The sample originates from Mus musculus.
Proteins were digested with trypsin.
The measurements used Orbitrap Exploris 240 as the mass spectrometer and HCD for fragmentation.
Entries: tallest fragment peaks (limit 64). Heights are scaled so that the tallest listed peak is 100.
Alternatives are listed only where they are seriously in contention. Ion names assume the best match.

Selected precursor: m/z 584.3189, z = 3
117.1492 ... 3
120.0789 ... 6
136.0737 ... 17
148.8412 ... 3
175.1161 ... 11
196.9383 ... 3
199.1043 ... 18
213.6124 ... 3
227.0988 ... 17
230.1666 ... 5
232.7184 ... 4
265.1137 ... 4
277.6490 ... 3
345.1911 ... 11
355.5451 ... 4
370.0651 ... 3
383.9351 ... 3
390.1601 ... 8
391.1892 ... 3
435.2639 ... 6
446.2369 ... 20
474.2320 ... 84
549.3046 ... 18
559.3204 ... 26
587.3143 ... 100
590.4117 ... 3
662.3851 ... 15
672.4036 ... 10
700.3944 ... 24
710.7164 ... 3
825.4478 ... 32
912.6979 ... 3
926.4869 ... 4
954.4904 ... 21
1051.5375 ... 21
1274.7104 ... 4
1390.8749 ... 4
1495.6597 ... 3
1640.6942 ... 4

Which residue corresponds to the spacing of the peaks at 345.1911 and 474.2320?
The separation is 129.0409, consistent with glutamate (E) at residue mass 129.0426.

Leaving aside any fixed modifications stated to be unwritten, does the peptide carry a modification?
Yes (a TMT 6/10/11-plex tag on the N-terminus).

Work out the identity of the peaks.
587.3143  b3
474.2320  b2
825.4478  y6
559.3204  a3
700.3944  b4
954.4904  y7
1051.5375  y8
446.2369  a2
199.1043  int PE-CO
549.3046  y4
136.0737  Y immonium
227.0988  int PE
662.3851  y5
345.1911  b1
175.1161  y1
672.4036  a4
390.1601  int PEY
120.0789  F immonium
435.2639  y3
230.1666  cleaved tag
926.4869  b6
391.1892  int YLN

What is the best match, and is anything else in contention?
[TMT6plex]-DELIPEYLNFIR (99%)